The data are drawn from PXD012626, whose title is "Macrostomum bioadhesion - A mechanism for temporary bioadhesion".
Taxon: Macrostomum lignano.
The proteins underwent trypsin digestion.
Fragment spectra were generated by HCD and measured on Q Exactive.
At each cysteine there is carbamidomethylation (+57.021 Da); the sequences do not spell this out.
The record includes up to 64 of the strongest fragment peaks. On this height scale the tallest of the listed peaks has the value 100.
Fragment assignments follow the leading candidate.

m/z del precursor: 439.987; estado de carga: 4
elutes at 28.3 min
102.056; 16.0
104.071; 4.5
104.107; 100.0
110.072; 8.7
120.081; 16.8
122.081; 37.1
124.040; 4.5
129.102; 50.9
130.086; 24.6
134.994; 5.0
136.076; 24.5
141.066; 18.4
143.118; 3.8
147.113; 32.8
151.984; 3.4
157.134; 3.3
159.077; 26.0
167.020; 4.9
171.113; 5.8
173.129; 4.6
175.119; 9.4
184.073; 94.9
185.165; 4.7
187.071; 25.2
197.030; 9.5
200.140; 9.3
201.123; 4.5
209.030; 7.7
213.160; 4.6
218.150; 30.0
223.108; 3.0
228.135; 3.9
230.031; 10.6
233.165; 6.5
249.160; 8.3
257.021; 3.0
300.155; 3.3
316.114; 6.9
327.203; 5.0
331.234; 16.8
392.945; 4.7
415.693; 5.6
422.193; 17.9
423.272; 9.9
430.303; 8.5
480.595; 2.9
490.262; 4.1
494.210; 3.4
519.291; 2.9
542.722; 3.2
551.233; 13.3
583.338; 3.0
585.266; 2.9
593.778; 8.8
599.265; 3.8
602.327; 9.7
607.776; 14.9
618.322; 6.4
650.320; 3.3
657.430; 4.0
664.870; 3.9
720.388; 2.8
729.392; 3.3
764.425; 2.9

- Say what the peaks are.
  147.113 y1
218.150 y2
331.234 y3
430.303 y4
657.430 y6
519.291 y9^2
583.338 y10^2
664.870 y11^2
729.392 y12^2
171.113 b2
300.155 b3
607.776 b10^2
129.102 y1-H2O
130.086 y1-NH3
200.140 y2-H2O
201.123 y2-NH3
720.388 y12-H2O^2
599.265 b10-NH3^2
143.118 a2
316.114 internal GEE
327.203 internal NIV
102.056 Imm-E
110.072 Imm-H
136.076 Imm-Y

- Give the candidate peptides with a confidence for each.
  LGEEYKNHENIVIAK
Confidence: 0.99
Also possible: none close